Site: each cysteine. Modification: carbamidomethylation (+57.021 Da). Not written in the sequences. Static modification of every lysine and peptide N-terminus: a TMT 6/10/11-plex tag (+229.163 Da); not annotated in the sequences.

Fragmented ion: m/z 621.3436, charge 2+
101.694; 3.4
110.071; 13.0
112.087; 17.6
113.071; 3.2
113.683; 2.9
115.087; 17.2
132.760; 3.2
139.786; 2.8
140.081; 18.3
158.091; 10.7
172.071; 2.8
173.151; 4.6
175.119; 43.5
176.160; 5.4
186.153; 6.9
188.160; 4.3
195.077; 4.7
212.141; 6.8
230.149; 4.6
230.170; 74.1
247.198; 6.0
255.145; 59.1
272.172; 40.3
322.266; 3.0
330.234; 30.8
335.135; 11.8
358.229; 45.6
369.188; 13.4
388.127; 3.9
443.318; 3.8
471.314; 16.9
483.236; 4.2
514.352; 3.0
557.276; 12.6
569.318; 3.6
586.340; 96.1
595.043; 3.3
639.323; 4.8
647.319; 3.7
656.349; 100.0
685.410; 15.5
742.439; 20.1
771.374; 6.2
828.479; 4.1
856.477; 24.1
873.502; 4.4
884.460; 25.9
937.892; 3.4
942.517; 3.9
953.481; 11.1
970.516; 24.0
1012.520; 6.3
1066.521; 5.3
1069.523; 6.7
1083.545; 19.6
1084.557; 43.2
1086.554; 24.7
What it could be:
1. QLDVGNNPR, confident
Mods: only the fixed ones
Calculated monoisotopic mass: 1240.6727 Da
Mass error: -0.0 ppm
Matched intensity: 72%
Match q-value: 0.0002
Organism: Homo sapiens
Precursor neutral mass: 1240.673 Da
Peptide ends: one end was not made by the enzyme
Order not fixed by the main ion series: G5-N6
Annotated peaks: 112.087 = imm(R-NH3), 158.091 = y1-NH3, 172.071 = GN internal, 175.119 = y1, 230.170 = whole tag, 255.145 = y2-NH3, 272.172 = y2, 330.234 = a1, 358.229 = b1, 369.188 = y3-NH3, 443.318 = a2, 471.314 = b2, 483.236 = y4-NH3, 557.276 = y5, 569.318 = b3-NH3, 586.340 = b3, 639.323 = y6-NH3, 656.349 = y6, 685.410 = b4, 771.374 = y7, 828.479 = a6, 856.477 = b6, 884.460 = y8, 942.517 = a7, 953.481 = b7-NH3, 970.516 = b7

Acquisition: Sampled organism(s): Homo sapiens. The sample: material: lysate mix of HEK293, K-562, HepG2 cells and placenta; method: kinobeads pull-down, TMT labelled. The protease used was trypsin.